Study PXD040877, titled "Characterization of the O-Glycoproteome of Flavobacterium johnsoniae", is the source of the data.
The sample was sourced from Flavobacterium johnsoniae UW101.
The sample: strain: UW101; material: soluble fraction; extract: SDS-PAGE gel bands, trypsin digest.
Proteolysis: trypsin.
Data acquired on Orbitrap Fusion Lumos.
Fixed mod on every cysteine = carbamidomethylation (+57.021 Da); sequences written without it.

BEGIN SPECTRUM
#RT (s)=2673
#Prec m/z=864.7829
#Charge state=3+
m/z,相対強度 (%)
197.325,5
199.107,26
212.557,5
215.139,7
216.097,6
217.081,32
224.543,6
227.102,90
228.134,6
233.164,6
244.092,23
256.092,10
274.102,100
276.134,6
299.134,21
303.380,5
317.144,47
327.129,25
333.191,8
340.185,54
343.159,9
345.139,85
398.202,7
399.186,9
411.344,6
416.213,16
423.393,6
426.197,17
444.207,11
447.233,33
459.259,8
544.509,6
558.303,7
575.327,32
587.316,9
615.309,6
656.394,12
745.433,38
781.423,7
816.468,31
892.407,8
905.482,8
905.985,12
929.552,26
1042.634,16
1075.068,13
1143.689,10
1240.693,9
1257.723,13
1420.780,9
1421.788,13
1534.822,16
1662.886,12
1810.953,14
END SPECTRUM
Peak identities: y2 = 333.191, y3 = 447.233, y4 = 575.327, y6 = 745.433, y7 = 816.468, y8 = 929.552, y9 = 1042.634, y10 = 1143.689, y11 = 1257.723, y12 = 1420.780, y13 = 1534.822, y15 = 1662.886, y16++ = 905.482, y19++ = 1075.068, b2 = 217.081, b3 = 274.102, b4 = 345.139, b5 = 444.207, y4-NH3 = 558.303, y11-NH3 = 1240.693, b3-H2O = 256.092, b4-H2O = 327.129, b5-H2O = 426.197, a4 = 317.144, a5 = 416.213, internal PE-CO = 199.107, internal TL = 215.139, internal NT = 216.097, internal PE = 227.102, internal GAV = 228.134, internal DGA = 244.092, internal FGA = 276.134, internal PEI = 340.185, internal DGAV = 343.159, internal PEIFGA = 615.309, y16++ 13C = 905.985, y12 13C = 1421.788
Proposed peptide: TDGAVPEIFGANYNTLLAGIKNWK (0.99)
Modifications: none
Precursor mass error: -4.4 ppm
Intensity explained: 87%
Backbone bonds with an ion: 17 of 23
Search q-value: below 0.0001
Taxon: Flavobacterium johnsoniae
Neutral mass: 2591.327 Da
Order taken from the database: T1-D2, P6-I8, G10-A11, G19-I20, W23-K24